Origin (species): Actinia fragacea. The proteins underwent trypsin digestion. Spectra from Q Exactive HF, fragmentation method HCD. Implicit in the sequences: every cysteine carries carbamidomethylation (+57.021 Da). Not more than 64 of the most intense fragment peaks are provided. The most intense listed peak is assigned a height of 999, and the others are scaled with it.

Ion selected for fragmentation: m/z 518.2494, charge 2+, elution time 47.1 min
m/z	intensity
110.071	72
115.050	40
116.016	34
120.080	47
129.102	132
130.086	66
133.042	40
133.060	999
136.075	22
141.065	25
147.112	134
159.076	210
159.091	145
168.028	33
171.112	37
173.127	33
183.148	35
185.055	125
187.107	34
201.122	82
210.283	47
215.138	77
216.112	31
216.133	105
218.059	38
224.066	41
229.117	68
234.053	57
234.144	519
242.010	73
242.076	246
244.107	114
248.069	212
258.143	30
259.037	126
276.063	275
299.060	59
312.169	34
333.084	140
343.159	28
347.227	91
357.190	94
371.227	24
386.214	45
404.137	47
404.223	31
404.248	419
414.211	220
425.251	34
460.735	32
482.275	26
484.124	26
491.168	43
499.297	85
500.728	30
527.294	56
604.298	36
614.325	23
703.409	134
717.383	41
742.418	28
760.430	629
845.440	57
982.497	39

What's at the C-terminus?
Lysine, written K.

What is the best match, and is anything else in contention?
DCGWLGISK [0.99]

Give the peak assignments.
m/z 760.430: y7
m/z 234.144: y2
m/z 404.248: y4
m/z 276.063: b2
m/z 414.211: int. GWLG
m/z 248.069: a2
m/z 159.091: imm. W
m/z 333.084: b3
m/z 147.112: y1
m/z 703.409: y6
m/z 129.102: y1-H2O
m/z 244.107: int. GW
m/z 216.133: y2-H2O
m/z 357.190: int. GWL
m/z 347.227: y3
m/z 201.122: int. IS
m/z 130.086: y1-NH3
m/z 404.137: int. CGW
m/z 133.042: imm. C(cam)
m/z 218.059: int. CG
m/z 171.112: int. LG
m/z 173.127: int. IS-CO
m/z 460.735: y8²⁺
m/z 216.112: int. GW-CO
m/z 258.143: int. GIS
m/z 742.418: y7-H2O
m/z 371.227: int. LGIS

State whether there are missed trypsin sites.
No missed cleavages.

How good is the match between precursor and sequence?
Computed m/z 518.2500, giving -1.2 ppm error.

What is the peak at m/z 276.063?
That's b2 at m/z 276.063, in other words the first 2 residues (DC), charge 1+.

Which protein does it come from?
Integumentary mucin C.1-like (LOC116298803, A0A6P8IC48, Actinia tenebrosa), residues 38 to 46.